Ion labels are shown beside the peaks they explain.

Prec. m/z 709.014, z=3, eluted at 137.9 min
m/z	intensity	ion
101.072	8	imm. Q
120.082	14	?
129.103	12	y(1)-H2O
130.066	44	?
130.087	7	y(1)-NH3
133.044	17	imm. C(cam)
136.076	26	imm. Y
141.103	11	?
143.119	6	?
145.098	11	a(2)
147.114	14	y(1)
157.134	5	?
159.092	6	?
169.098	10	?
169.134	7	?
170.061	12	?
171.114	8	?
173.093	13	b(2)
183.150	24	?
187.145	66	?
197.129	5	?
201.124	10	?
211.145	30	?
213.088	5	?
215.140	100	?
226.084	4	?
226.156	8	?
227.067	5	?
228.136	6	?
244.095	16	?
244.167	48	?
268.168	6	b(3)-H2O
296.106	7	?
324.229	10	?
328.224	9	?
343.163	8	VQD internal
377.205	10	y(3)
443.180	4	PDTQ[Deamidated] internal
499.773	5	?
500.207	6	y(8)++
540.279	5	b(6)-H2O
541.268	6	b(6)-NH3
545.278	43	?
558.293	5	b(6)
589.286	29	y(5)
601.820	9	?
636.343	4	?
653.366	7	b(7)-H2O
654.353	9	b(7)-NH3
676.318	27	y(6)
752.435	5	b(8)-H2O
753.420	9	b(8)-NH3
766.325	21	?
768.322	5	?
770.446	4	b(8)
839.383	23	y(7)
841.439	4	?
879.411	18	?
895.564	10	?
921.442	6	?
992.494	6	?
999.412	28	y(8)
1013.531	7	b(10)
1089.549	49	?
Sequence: TAIGNTLVQDIC[Carbamidomethyl]YSPDTQ[Deamidated]K - confident
PTMs: carbamidomethylation on C12 and deamidation on Q18 | Elemental formula: C90H145N23O34S | Share of listed intensity explained: 32% | Observed mass: 2124.020 Da | Stretches of unproven order: T1-A2, I3-T6, L7-V8, Q9-D10, P15-D16, T17-Q18

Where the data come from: Derived from Homo sapiens. Sample details: method: Q Exactive, LC-MS/MS. Protease for the digest: trypsin. Fragment ions were generated by HCD.